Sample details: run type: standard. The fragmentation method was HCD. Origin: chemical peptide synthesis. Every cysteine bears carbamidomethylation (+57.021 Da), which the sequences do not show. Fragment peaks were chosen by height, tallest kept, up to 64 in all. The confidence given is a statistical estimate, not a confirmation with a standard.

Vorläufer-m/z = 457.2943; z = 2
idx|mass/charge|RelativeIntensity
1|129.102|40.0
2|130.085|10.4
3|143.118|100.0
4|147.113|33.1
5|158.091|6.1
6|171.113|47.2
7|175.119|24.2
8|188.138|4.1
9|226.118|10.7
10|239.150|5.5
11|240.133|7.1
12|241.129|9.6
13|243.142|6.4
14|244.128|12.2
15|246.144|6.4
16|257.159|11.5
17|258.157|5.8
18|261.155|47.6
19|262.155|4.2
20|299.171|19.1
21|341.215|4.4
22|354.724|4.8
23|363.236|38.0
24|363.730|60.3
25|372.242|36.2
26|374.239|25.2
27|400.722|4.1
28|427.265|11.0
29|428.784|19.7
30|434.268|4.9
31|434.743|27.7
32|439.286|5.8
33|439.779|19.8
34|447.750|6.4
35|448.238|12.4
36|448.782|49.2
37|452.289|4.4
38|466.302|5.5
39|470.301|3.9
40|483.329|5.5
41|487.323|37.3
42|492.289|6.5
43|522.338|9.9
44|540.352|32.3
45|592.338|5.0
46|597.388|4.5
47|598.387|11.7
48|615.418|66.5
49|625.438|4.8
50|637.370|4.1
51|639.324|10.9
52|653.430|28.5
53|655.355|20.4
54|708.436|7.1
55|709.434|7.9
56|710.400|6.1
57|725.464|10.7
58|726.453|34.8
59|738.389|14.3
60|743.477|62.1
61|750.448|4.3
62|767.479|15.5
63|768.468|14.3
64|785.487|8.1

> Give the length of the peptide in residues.
8 residues long.

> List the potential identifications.
GLQKLINK
Match probability: 99%
Not ruled out: none close

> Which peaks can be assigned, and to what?
129.102 = y1-H2O | 130.085 = y1-NH3 | 143.118 = a2 | 147.113 = y1 | 171.113 = b2 | 244.128 = y2-NH3 | 257.159 = int(QK) | 261.155 = y2 | 299.171 = b3 | 363.730 = y6-NH3++ | 372.242 = y6++ | 374.239 = y3 | 427.265 = b4 | 428.784 = y7++ | 448.782 = precursor-NH3++ | 470.301 = y4-NH3 | 483.329 = int(LQKL) | 487.323 = y4 | 522.338 = b5-H2O | 540.352 = b5 | 598.387 = y5-NH3 | 615.418 = y5 | 625.438 = a6 | 653.430 = b6 | 726.453 = y6-NH3 | 743.477 = y6 | 750.448 = b7-NH3 | 767.479 = b7

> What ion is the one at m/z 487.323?
m/z 487.323 is due to y4, that is, the last 4 residues (LINK), charge 1+.

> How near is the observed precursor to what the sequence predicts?
The calculated m/z is 457.2951, so the error is -1.8 ppm.

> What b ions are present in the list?
b2, b3, b4, b5, b6 and b7.

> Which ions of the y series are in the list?
y1, y2, y3, y4, y5, y6 and y7.